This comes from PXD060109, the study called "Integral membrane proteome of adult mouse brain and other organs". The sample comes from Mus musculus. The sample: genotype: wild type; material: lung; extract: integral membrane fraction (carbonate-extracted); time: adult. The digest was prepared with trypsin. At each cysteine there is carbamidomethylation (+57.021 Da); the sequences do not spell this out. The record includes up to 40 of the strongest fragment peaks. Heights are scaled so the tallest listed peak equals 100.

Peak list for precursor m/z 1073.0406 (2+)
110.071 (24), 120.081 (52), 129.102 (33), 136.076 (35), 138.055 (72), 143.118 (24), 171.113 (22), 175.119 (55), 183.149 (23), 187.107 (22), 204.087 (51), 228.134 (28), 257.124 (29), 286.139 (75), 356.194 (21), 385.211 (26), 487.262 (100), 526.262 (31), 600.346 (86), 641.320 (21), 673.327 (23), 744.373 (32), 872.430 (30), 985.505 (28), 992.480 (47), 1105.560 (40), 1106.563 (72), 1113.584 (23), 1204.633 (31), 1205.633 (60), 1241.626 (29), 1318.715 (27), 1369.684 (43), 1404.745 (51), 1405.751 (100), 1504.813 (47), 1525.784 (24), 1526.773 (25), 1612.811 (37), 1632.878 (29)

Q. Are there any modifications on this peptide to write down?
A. No, none to report.

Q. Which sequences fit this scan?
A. FANSLSGVQQQLQAFSTYR (prob. 0.99)

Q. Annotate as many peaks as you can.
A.
* 120.08 = Imm-F
* 136.08 = Imm-Y
* 175.12 = y1
* 356.19 = internal-VQQ
* 526.26 = y4
* 673.33 = y5
* 744.37 = y6
* 872.43 = y7
* 985.51 = y8
* 1113.58 = y9
* 1241.63 = y10
* 1369.68 = y11
* 1525.78 = y13
* 1612.81 = y14

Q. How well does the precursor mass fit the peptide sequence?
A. +0.7 ppm, based on a calculated m/z of 1073.0398.

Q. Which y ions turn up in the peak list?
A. y1, y4, y5, y6, y7, y8, y9, y10, y11, y13 and y14.

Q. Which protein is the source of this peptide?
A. Spectrin beta chain, erythrocytic (Sptb, P15508), residues 330 to 348.